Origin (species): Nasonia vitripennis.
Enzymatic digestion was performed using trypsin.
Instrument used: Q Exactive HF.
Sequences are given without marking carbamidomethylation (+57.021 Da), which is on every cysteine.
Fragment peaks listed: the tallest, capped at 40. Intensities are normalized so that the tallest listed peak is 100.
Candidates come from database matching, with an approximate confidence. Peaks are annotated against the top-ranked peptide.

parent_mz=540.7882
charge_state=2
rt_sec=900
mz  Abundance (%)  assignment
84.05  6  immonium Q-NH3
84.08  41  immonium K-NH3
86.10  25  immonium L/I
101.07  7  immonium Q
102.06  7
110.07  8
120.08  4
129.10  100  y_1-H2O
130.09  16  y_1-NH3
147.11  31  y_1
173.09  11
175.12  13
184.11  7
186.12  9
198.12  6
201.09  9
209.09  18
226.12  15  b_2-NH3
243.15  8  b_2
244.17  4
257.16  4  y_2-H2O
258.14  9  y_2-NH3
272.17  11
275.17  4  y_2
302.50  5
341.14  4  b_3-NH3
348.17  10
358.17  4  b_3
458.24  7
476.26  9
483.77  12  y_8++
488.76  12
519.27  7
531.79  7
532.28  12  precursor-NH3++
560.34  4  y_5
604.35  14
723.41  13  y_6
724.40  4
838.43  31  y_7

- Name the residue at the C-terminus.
  K = lysine.

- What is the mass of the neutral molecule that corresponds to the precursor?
  1079.562 Da; that is (m/z − 1.00728) times 2.

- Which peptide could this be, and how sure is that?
  1) NKDYATLQK [very high]

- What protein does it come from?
  WH1 domain-containing protein (A0A7M7G7H3), residues 363 to 371.